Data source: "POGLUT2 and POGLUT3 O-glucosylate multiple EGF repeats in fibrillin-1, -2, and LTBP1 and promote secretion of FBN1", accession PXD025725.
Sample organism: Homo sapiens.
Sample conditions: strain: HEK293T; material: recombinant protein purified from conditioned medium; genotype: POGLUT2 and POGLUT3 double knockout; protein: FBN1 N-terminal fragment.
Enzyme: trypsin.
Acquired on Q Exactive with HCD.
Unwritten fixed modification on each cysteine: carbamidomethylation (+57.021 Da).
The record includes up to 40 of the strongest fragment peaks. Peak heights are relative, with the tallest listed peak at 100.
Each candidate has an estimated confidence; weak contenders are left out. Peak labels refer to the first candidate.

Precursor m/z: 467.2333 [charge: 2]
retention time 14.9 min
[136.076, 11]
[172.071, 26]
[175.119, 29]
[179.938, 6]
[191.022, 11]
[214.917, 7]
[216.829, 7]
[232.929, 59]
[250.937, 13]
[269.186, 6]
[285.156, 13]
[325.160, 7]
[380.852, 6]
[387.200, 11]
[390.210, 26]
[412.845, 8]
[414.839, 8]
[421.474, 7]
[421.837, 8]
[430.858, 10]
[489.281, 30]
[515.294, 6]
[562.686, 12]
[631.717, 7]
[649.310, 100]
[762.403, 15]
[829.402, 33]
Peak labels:
* 175.119 = y1
* 390.210 = y3
* 489.281 = y4
* 649.310 = y5
* 325.160 = y5(2+)
* 762.403 = y6
* 172.071 = b2
* 285.156 = b3
Matches:
1. NGLCVNTR - high
Mods: only the fixed ones
Bonds covered: 5 of 7
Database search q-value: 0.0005
From protein: Fibrillin-1 (FBN1, P35555)
Position in protein: 923-930